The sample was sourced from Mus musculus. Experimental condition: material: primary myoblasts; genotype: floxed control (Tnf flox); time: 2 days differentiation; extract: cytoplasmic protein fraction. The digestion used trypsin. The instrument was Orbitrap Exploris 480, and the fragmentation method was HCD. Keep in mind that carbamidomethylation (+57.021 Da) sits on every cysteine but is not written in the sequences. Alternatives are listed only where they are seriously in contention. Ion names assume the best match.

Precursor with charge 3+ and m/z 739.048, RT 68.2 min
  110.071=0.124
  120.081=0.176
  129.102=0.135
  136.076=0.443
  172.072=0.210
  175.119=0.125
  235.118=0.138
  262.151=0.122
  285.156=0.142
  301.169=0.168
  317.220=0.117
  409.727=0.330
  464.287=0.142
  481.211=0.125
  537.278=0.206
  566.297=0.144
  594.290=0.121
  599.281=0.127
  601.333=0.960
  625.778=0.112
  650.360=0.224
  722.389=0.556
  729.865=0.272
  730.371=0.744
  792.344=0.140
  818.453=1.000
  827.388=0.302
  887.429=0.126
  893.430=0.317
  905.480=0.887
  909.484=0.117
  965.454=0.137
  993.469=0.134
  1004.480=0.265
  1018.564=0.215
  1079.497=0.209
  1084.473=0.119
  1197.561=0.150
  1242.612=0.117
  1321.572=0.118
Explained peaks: 818.453 -> y(7) | 905.480 -> y(8) | 409.727 -> y(7)^2 | 827.388 -> b(8) | 650.360 -> y(5) | 1018.564 -> y(9) | 537.278 -> y(4) | 120.081 -> F immonium | 1197.561 -> b(11) | 599.281 -> b(11)^2 | 175.119 -> y(1) | 262.151 -> y(2) | 1084.473 -> b(10)
Hits: {"KENAPGETPCLLSPALFQSR": 0.90}
Chemical formula: C96H155N27O31S; Matched intensity: 39%; Bonds covered: 9 of 19; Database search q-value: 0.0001
Likely also present: FFDHSGTLVMDAYEPEISR (3+), giving 601.333 -> y(5) | 730.371 -> y(6) | 893.430 -> y(7) | 1004.480 -> b(9) | 1079.497 -> y(9)